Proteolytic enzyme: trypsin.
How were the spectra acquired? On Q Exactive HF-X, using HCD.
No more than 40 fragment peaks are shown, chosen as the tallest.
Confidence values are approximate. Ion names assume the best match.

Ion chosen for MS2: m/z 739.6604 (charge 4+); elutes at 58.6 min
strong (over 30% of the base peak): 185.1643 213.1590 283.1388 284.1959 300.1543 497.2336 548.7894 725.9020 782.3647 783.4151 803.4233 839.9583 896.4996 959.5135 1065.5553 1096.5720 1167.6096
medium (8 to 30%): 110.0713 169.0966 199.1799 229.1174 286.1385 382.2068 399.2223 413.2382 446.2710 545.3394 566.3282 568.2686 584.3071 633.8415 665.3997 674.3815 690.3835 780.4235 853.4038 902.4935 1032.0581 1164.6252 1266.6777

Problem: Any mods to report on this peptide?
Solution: Yes, record acetylation on K26.

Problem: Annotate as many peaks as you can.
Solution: y3+ +K(ac)TR 446.2710, y4+ +V 545.3394, y5+ +E 674.3815, y6+ +E 803.4233, y7+ +V 902.4935, y8+ +G 959.5135, y9+ +H 1096.5720, y9++ 548.7894, y10+ +A 1167.6096, y10++ 584.3071, y11+ +V 1266.6777, y11++ 633.8415, y12++ +L 690.3835, y13++ +A 725.9020, y14++ +D 783.4151, y15++ +I 839.9583, y16++ +L 896.4996, y19++ +GDV 1032.0581, b2+ +VI 213.1590, b3+ +A 284.1959, b6+ +PAN 566.3282, b7+ +V 665.3997, b8+ +D 780.4235, b11+ +LGD 1065.5553, b12+ +V 1164.6252, a2+ 185.1643, AP internal 169.0966, DL internal 229.1174, PAN internal 283.1388, DLG internal 286.1385, IDA internal 300.1543, PANV internal 382.2068, EVK(ac) internal 399.2223, LIDA internal 413.2382, PANVD internal 497.2336, immonium H 110.0713

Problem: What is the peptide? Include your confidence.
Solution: VIAPANVDLGDVLIDALVAHGVEEVK(ac)TR
Confidence in the match: 0.99